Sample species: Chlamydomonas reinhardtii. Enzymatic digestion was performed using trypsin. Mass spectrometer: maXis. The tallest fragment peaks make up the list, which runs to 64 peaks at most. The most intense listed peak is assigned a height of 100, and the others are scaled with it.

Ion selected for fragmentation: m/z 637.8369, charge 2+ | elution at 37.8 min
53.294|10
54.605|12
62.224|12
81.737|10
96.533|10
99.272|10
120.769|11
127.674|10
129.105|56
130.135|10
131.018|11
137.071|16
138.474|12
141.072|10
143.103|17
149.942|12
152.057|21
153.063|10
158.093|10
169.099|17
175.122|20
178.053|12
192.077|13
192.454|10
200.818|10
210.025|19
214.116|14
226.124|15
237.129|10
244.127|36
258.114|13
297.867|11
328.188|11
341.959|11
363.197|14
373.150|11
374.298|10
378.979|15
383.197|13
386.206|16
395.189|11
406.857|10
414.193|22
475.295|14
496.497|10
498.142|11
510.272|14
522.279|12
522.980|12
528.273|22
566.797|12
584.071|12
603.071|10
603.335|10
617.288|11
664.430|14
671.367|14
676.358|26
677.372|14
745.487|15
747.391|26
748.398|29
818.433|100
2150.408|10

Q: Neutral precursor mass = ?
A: Multiplying (m/z − 1.00728) by 2 gives a neutral mass of 1273.659 Da.

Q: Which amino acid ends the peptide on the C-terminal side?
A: Residue: arginine (R).

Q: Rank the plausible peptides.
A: AAADKAAAELTSR (firm)

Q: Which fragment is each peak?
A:
818.433 y8
676.358 y6
747.391 y7
528.273 b6
214.116 b3
510.272 b6-18
363.197 y3
566.797 y11^2
522.279 y10-18^2
158.093 y1-17

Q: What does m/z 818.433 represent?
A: The signal at m/z 818.433 is annotated y8: the last 8 residues (AAAELTSR), charge 1+.

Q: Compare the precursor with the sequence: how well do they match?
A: The calculated value is m/z 637.8386, and the resulting error is -2.7 ppm.